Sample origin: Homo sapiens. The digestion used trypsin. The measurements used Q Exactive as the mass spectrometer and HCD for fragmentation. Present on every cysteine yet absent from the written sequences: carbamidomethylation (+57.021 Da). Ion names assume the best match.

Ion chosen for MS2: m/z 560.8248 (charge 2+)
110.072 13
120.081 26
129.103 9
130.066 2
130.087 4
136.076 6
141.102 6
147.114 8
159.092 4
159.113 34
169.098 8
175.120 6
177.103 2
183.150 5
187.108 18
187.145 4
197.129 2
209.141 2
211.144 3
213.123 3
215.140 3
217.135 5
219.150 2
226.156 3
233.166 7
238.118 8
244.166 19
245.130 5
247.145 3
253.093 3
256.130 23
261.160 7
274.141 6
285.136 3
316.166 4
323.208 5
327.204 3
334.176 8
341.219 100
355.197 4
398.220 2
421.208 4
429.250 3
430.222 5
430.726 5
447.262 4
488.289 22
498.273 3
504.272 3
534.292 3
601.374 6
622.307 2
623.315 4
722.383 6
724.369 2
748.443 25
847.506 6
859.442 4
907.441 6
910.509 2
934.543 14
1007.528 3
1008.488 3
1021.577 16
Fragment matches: 341.219 [y3] | 159.113 [a2] | 120.081 [imm. F] | 748.443 [y6] | 256.130 [b3-H2O] | 488.289 [y4] | 244.166 [y2] | 187.108 [b2] | 1021.577 [y9] | 934.543 [y8] | 129.103 [y1-H2O] | 334.176 [int. SVF] | 169.098 [b2-H2O] | 147.114 [y1] | 233.166 [int. FI-CO] | 261.160 [int. FI] | 601.374 [y5] | 847.506 [y7] | 274.141 [b3] | 245.130 [int. FP] | 217.135 [int. FP-CO] | 323.208 [y3-H2O] | 447.262 [int. SVFI] | 355.197 [b4-H2O] | 130.087 [y1-NH3] | 421.208 [int. SSVF] | 316.166 [int. SVF-H2O] | 247.145 [int. VF] | 226.156 [y2-H2O] | 219.150 [int. VF-CO]
Peptide: VSSVFIFPPK (0.99)
PTMs: none
Formula: C56H85N11O13
Bond coverage: 9 of 9
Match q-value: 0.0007
Peptide ends: one end was not made by the enzyme
Order not fixed by the main ion series: none